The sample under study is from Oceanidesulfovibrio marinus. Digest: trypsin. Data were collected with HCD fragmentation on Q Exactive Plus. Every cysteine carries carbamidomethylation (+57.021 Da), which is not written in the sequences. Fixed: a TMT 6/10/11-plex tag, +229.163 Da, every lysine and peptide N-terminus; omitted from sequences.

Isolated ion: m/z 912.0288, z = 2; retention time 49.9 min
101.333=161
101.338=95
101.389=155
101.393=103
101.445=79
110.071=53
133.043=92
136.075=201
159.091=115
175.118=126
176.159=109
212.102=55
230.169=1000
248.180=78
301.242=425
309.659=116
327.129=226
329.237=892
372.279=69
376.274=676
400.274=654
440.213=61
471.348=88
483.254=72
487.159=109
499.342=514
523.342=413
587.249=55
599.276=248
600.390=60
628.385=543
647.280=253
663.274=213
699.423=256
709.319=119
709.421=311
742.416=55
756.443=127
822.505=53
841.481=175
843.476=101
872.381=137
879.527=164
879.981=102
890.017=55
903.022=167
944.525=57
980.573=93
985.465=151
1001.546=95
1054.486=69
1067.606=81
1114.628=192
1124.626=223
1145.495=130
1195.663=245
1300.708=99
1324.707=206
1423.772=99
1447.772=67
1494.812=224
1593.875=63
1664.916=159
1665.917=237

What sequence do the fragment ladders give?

The precursor m/z of 912.0288 at charge 2+ translates to a neutral mass of 1822.043 Da.

y series, C-terminal end first, starting from the mass of water plus a proton (19.018):
y1 376.274: +357.256 = K(+229.16)
y2 523.342: +147.068 = F
y3 709.421: +186.079 = W
y4 822.505: +113.084 = L/I
y5 879.527: +57.022 = G
y6 980.573: +101.046 = T
y7 1067.606: +87.033 = S
y8 1124.626: +57.020 = G
y9 1195.663: +71.037 = A
y10 1324.707: +129.044 = E
y11 1423.772: +99.065 = V
y12 1494.812: +71.040 = A
Final y -> MH+: 328.24 = V with the terminal +229.16

With a proton (1.007) as the starting point, the b ladder from the N-terminus reads:
b1 329.237: +328.230 = V with the terminal +229.16
b2 400.274: +71.037 = A
b3 499.342: +99.068 = V
b4 628.385: +129.043 = E
b5 699.423: +71.038 = A
b6 756.443: +57.020 = G
b7 843.476: +87.033 = S
b8 944.525: +101.049 = T
b9 1001.546: +57.021 = G
b10 1114.628: +113.082 = L/I
b11 1300.708: +186.080 = W
b12 1447.772: +147.064 = F
Remaining mass between the last b ion and MH+ - H2O: 357.27 = K(+229.16)

VAVEAGSTGLWFK is the matched peptide, and its calculated mass is 1822.039 Da. These steps cannot tell L from I.

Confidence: 0.99
Ion assignments: 159.091 immonium W | 230.169 intact tag | 301.242 a1+ | 329.237 b1+ | 372.279 a2+ | 376.274 y1+ | 400.274 b2+ | 471.348 a3+ | 499.342 b3+ | 523.342 y2+ | 600.390 a4+ | 628.385 b4+ | 699.423 b5+ | 709.421 y3+ | 756.443 b6+ | 822.505 y4+ | 843.476 b7+ | 879.527 y5+ | 903.022 precursor-H2O++ | 944.525 b8+ | 980.573 y6+ | 1001.546 b9+ | 1067.606 y7+ | 1114.628 b10+ | 1124.626 y8+ | 1195.663 y9+ | 1300.708 b11+ | 1324.707 y10+ | 1423.772 y11+ | 1447.772 b12+ | 1494.812 y12+